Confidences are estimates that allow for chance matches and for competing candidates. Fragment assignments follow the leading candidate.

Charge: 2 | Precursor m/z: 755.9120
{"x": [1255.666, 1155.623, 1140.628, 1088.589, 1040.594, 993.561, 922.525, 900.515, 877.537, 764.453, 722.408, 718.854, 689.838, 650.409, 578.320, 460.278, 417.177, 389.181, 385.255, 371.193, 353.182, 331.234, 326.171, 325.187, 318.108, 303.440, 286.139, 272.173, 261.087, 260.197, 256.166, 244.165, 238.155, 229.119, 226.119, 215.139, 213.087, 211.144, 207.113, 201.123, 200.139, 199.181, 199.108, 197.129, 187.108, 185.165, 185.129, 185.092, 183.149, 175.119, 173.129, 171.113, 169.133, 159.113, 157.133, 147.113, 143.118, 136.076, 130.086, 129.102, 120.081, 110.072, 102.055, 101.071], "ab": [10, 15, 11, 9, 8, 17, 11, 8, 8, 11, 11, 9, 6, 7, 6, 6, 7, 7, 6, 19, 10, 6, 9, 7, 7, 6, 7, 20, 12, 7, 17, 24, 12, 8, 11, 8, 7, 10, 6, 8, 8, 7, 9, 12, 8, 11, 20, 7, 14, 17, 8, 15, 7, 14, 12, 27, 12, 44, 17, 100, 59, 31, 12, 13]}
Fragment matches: y1 +K = 147.113, y2 +I = 260.197, y3 +A = 331.234, y4 +E = 460.278, y6 +YV = 722.408, y8 +TV = 922.525, y9 +A = 993.561, y10 +F = 1140.628, y11 +D = 1255.666, b2 +(fo)-VK = 256.166, b3 +D = 371.193, y1-H2O = 129.102, y1-NH3 = 130.086, b2-H2O = 238.155, b3-H2O = 353.182, immonium E = 102.055, immonium F = 120.081, immonium Y = 136.076
Best match: (fo)-VKDFATVYVEAIK
Chance of being right: 80%
Also possible: VK(fo)DFATVYVEAIK - 10%
The fragments leave the site open.
Protein: Apolipoprotein A-I (APOA1, P15497)
Taxon: Bos taurus

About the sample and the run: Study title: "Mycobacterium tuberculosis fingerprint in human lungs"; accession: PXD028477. The study's record names Homo sapiens and Mycobacterium tuberculosis H37Rv. Peptides were generated by digestion with trypsin. These spectra were measured on Q Exactive HF-X.